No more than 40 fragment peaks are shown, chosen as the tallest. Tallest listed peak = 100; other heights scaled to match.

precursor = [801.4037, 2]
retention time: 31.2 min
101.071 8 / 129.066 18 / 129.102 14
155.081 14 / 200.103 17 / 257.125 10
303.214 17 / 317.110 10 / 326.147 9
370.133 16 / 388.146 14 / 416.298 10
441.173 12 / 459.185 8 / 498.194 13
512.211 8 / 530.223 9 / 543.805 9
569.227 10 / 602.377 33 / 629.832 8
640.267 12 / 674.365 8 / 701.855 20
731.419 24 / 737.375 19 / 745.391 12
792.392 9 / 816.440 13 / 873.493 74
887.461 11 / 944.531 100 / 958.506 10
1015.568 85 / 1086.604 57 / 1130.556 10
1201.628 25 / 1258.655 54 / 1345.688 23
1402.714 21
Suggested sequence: GAAGSGDAAAAAEWIRK
Assignment confidence: 0.99
Chemical formula: C68H108N22O23 | Calculated mass: 1600.7958 Da | Mass error: -1.8 ppm | Intensity explained: 83% | Backbone bonds with an ion: 13 of 16 | Measured neutral mass: 1600.793 Da
Fragment ions: 101.071 [a2] | 129.066 [b2] | 129.102 [y1-H2O] | 200.103 [b3] | 257.125 [b4] | 303.214 [y2] | 317.110 [int(GSGD)] | 326.147 [b5-H2O] | 416.298 [y3] | 498.194 [b7-H2O] | 543.805 [y10 2+] | 569.227 [b8-H2O] | 602.377 [y4] | 629.832 [y12 2+] | 640.267 [b9-H2O] | 701.855 [y14 2+] | 731.419 [y5] | 737.375 [y15 2+] | 792.392 [parent-H2O 2+] | 873.493 [y7] | 944.531 [y8] | 1015.568 [y9] | 1086.604 [y10] | 1201.628 [y11] | 1258.655 [y12] | 1345.688 [y13] | 1402.714 [y14]

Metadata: Experimental condition: run type: standard. For these spectra the fragmentation method was HCD. Sample: chemically synthesised peptides.